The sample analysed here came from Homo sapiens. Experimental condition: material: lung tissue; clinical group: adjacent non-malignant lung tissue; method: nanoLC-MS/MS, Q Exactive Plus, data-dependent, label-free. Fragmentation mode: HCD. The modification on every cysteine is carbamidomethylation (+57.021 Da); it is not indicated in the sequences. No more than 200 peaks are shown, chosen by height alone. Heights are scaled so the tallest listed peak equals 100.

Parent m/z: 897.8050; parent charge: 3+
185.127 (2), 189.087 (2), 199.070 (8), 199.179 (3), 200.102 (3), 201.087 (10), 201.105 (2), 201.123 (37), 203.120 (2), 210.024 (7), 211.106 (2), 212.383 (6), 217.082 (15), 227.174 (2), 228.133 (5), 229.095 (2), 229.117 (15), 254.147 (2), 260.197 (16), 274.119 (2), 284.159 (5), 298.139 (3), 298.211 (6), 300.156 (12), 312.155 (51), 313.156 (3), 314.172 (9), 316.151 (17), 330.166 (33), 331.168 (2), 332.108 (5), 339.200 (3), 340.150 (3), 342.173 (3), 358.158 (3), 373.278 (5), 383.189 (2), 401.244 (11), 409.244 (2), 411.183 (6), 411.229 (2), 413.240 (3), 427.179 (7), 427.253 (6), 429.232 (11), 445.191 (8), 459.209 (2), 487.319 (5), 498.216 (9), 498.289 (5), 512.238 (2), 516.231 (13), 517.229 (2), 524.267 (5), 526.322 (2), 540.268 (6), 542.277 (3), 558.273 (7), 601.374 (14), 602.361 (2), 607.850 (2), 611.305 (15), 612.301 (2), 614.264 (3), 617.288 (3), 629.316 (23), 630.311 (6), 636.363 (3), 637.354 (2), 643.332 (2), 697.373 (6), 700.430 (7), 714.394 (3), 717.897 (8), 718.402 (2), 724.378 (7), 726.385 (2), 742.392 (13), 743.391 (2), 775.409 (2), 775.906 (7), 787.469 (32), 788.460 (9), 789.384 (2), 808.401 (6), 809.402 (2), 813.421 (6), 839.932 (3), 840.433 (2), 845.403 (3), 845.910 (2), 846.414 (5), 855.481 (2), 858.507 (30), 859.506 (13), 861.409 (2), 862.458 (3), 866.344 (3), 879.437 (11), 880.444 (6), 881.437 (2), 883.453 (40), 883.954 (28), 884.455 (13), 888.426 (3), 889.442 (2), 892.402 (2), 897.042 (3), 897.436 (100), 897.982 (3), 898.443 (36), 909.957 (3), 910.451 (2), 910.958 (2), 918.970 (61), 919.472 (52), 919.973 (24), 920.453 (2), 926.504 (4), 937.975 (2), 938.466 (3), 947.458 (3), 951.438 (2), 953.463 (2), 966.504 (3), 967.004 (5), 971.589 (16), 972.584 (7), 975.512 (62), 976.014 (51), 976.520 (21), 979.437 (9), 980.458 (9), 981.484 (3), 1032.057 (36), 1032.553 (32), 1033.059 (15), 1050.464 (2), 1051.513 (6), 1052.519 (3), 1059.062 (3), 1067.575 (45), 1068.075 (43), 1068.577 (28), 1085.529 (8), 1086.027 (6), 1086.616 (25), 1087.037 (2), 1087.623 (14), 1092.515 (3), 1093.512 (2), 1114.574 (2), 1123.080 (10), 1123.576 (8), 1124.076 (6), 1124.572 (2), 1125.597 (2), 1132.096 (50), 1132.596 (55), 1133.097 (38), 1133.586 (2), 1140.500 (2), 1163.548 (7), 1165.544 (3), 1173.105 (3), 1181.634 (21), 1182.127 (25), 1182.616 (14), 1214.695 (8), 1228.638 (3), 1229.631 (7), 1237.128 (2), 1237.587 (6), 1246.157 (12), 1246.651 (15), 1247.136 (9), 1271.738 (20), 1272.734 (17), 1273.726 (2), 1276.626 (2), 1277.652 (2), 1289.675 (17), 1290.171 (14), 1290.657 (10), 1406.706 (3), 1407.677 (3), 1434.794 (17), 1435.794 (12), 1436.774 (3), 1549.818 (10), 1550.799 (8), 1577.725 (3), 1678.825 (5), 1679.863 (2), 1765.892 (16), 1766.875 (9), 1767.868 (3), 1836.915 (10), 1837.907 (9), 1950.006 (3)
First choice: LSEVEALLASEDYGKDLASVNNLLK (secure, 99%)
Error: -3.1 ppm | Explained intensity: 74% | Source protein: Spectrin alpha chain, non-erythrocytic 1 (SPTAN1, Q13813) | Location: 1674-1698 | Taxon: Homo sapiens | Measured neutral mass: 2690.393 Da | Residues the ladder does not order: L24-K25
Identified fragments: 185.127 [int(AL)]; 189.087 [int(SE-CO)]; 199.070 [int(SE-H2O)]; 199.179 [int(LL-CO)]; 201.087 [int(EA)]; 201.123 [b2]; 211.106 [int(EV-H2O)]; 217.082 [int(SE)]; 227.174 [int(LL)]; 228.133 [int(NL)]; 229.095 [int(NN)]; 229.117 [int(EV)]; 260.197 [y2]; 298.139 [int(SEV-H2O)]; 298.211 [int(ALL)]; 300.156 [int(VEA)]; 312.155 [b3-H2O]; 313.156 [b3-H2O isotope]; 314.172 [int(EAL)]; 316.151 [int(SEV)]; 330.166 [b3]; 331.168 [b3 isotope]; 332.108 [int(SED)]; 340.150 [int(EVE-H2O)]; 358.158 [int(EVE)]; 373.278 [y3]; 411.229 [b4-H2O]; 413.240 [int(VEAL)]; 427.253 [int(EALL)]; 429.232 [b4]; 445.191 [int(SEVE)]; 487.319 [y4]; 540.268 [b5-H2O]; 558.273 [b5]; 601.374 [y5]; 607.850 [y11++]; 611.305 [b6-H2O]; 629.316 [b6]; 636.363 [y12++]; 700.430 [y6]; 717.897 [y13++]; 718.402 [y13++ isotope]; 724.378 [b7-H2O]; 742.392 [b7]; 743.391 [b7 isotope]; 775.409 [y14++]; 787.469 [y7]; 839.932 [y15++]; 840.433 [y15++ isotope]; 855.481 [b8]; 858.507 [y8]; 859.506 [y8 isotope]; 883.453 [y16++]; 883.954 [y16++ isotope]; 884.455 [y16++ 2nd isotope]; 909.957 [y17-H2O++]; 910.451 [y17-H2O++ isotope]; 910.958 [y17-H2O++ 2nd isotope]; 918.970 [y17++]; 919.472 [y17++ isotope]; 919.973 [y17++ 2nd isotope]; 926.504 [b9]; 966.504 [y18-H2O++]; 967.004 [y18-NH3++]; 971.589 [y9]; 972.584 [y9 isotope]; 975.512 [y18++]; 976.014 [y18++ isotope]; 976.520 [y18++ 2nd isotope]; 1032.057 [y19++]; 1032.553 [y19++ isotope]; 1033.059 [y19++ 2nd isotope]; 1059.062 [y20-NH3++]; 1067.575 [y20++]; 1068.075 [y20++ isotope]; 1068.577 [y20++ 2nd isotope]; 1086.616 [y10]; 1087.623 [y10 isotope]; 1123.080 [y21-H2O++]; 1123.576 [y21-H2O++ isotope]; 1124.076 [y21-H2O++ 2nd isotope]; 1124.572 [y21-H2O++ 3rd isotope]; 1132.096 [y21++]; 1132.596 [y21++ isotope]; 1133.097 [y21++ 2nd isotope]; 1173.105 [y22-NH3++]; 1181.634 [y22++]; 1182.127 [y22++ isotope]; 1214.695 [y11]; 1237.128 [y23-H2O++]; 1246.157 [y23++]; 1246.651 [y23++ isotope]; 1271.738 [y12]; 1272.734 [y12 isotope]; 1273.726 [y12 2nd isotope]; 1289.675 [y24++]; 1290.171 [y24++ isotope]; 1434.794 [y13]; 1435.794 [y13 isotope]; 1549.818 [y14]; 1765.892 [y16]; 1836.915 [y17]; 1837.907 [y17 isotope]; 1950.006 [y18]